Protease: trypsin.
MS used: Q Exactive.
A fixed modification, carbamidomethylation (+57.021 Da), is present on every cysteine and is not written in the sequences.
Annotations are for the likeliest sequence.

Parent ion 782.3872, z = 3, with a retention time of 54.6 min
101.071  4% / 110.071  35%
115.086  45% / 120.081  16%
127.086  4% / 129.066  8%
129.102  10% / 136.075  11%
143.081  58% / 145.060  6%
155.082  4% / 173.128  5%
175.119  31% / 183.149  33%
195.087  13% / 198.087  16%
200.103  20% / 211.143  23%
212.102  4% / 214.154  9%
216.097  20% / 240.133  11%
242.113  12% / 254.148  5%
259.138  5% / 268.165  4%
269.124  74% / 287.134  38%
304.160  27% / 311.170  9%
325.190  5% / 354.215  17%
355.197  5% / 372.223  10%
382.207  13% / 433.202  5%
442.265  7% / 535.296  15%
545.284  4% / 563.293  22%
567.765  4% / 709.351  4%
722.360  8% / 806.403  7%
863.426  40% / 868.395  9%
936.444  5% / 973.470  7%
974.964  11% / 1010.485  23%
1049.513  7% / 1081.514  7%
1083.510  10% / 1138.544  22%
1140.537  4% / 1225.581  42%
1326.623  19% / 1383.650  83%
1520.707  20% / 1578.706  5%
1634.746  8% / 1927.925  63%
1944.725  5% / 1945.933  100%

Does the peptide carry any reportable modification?
Nope.

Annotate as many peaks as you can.
175.119 y1, 304.160 y2, 433.202 y3, 709.351 y5, 806.403 y6, 863.426 y7, 1010.485 y8, 1081.514 y9, 1138.544 y10, 1225.581 y11, 1326.623 y12, 1383.650 y13, 1520.707 y14, 1634.746 y16, 868.395 y17^2, 1945.933 y19, 973.470 y19^2, 143.081 b2, 200.103 b3, 287.134 b4, 1927.925 y19-18, 269.124 b4-18, 382.207 b5-18, 115.086 a2, 259.138 a4, 101.071 int AG-28, 127.086 int GP-28, 129.066 int AG, 145.060 int GS, 155.082 int GP, 183.149 int IP-28, 195.087 int GH, 198.087 int AGS-18, 211.143 int IP, 216.097 int AGS, 355.197 int GSIP, 563.293 int PLTGGH, 110.071 immonium H, 120.081 immonium F, 136.075 immonium Y

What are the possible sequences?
{"AAGSIPLTGGHGTSGAFGPYLEER": "99%"}

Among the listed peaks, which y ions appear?
y1, y2, y3, y5, y6, y7, y8, y9, y10, y11, y12, y13, y14, y16, y17 and y19.

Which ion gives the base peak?
That peak, m/z 1945.933, is y19: the last 19 residues (PLTGGHGTSGAFGPYLEER), charge 1+.

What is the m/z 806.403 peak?
The m/z 806.403 peak is y6, meaning the last 6 residues (PYLEER), charge 1+.